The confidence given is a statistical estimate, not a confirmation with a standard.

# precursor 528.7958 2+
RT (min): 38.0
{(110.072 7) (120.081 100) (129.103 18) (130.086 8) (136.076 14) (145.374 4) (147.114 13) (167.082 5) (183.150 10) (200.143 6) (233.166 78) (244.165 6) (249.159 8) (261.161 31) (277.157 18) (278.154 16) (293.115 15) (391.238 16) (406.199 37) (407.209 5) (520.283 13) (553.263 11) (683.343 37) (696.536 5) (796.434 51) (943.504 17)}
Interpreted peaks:
120.081 → immonium F
233.166 → a2
796.434 → y6
683.343 → y5
406.199 → internal-IYE
261.161 → b2
277.157 → internal-IY
129.103 → y1-H2O
943.504 → y7
391.238 → y3
278.154 → y2
293.115 → internal-YE
136.076 → immonium Y
520.283 → y4
147.114 → y1
130.086 → y1-NH3
249.159 → internal-IY-CO
First choice: LFIYELMK
Estimated probability: 0.99
PTMs: none; Intensity explained: 89%; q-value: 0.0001; Observed mass: 1055.577 Da

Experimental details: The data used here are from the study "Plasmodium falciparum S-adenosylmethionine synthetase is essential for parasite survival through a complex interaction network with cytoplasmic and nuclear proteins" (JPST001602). The sample: organism: Plasmodium falciparum; strain: NF54; extract: streptavidin pull-down of biotinylated proteins; method: nanoLC-MS/MS Orbitrap Exploris 480 DDA positive mode. The digesting enzyme was trypsin. Peptide fragmentation: HCD.